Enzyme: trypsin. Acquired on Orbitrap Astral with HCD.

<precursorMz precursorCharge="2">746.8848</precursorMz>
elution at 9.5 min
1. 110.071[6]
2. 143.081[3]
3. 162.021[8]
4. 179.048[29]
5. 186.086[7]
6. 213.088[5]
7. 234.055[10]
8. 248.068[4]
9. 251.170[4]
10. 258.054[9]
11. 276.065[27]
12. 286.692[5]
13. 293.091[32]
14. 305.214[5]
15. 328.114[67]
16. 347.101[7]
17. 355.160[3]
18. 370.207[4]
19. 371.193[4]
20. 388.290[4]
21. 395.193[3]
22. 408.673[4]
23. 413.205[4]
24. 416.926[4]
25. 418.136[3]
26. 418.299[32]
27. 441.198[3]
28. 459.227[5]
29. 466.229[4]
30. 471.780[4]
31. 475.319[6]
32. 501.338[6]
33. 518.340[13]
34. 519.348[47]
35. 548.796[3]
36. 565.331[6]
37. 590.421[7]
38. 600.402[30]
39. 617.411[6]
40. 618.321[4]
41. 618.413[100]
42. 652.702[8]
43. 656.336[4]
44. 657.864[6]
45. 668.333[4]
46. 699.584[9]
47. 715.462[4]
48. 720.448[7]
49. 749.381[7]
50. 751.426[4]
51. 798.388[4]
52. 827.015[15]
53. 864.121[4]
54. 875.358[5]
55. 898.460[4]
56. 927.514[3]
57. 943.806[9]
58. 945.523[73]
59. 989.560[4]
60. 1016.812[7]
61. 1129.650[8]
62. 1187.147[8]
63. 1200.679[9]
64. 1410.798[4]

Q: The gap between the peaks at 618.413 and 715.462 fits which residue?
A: The peaks are 97.049 apart, matching proline (P) with residue mass 97.053.

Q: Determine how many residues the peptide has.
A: The peptide has 11 residues.

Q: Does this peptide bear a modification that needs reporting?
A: Reportable modification: yes; a TMTpro tag on the N-terminus and carbamidomethylation on C11.

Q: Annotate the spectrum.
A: 143.081 [internal AA], 179.048 [y1], 186.086 [internal AN], 213.088 [internal PD], 276.065 [y2-NH3], 293.091 [y2], 305.214 [tag ion], 328.114 [internal PDD], 347.101 [y3-NH3], 370.207 [internal IAAN], 371.193 [internal DIAA], 413.205 [internal TVPD], 418.136 [y4-NH3], 418.299 [b1], 441.198 [internal PDDI], 501.338 [b2-H2O], 519.348 [b2], 590.421 [a3], 600.402 [b3-H2O], 618.413 [b3], 715.462 [b4], 875.358 [y8], 927.514 [b6-H2O], 945.523 [b6], 1129.650 [b8], 1200.679 [b9]

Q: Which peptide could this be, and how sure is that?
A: [TMTpro]-LTVPDDIAANC[Carbamidomethyl] (0.99)

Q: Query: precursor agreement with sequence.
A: The calculated m/z is 746.8855, so the error is -0.9 ppm.

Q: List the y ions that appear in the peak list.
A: y1, y2 and y8.

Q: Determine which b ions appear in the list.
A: b1, b2, b3, b4, b6, b8 and b9.

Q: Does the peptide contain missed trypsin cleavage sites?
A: No missed cleavages.